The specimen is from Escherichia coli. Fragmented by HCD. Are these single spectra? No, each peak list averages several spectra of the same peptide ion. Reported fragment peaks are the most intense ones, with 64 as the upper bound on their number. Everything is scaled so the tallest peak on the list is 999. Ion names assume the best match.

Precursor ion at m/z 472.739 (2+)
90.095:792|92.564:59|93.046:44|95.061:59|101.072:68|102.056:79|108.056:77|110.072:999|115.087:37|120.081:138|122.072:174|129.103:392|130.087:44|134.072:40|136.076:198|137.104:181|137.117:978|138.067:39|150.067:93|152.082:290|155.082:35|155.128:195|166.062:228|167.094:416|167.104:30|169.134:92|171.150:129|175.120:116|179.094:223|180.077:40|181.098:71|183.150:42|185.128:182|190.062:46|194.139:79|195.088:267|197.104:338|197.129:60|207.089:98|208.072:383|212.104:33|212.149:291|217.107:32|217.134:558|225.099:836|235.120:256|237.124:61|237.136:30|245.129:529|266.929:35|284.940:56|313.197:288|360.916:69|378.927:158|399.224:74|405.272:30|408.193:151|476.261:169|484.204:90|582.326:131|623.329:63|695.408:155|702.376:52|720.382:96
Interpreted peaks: 155.13: y1, 212.15: y2, 313.20: y3, 476.26: y4, 623.33: y5, 720.38: y6, 225.10: b2, 137.12: y1-H2O, 194.14: y2-H2O, 702.38: y6-H2O, 207.09: b2-H2O, 197.10: a2, 408.19: internal PFY, 110.07: imm. H, 120.08: imm. F, 136.08: imm. Y
Best match: SHPFYTGK[Label:13C(6)15N(2)] 99%
PTMs: a heavy SILAC label on K8 | Molecular formula: C38[13C]6H61N9[15N]2O12 | Theoretical neutral mass: 943.4643 Da | Matched intensity: 41% | Protein: Large ribosomal subunit protein bL31B (ykgM, P0A7N1) | Position in protein: 53-60 | Order not fixed by the main ion series: S1-H2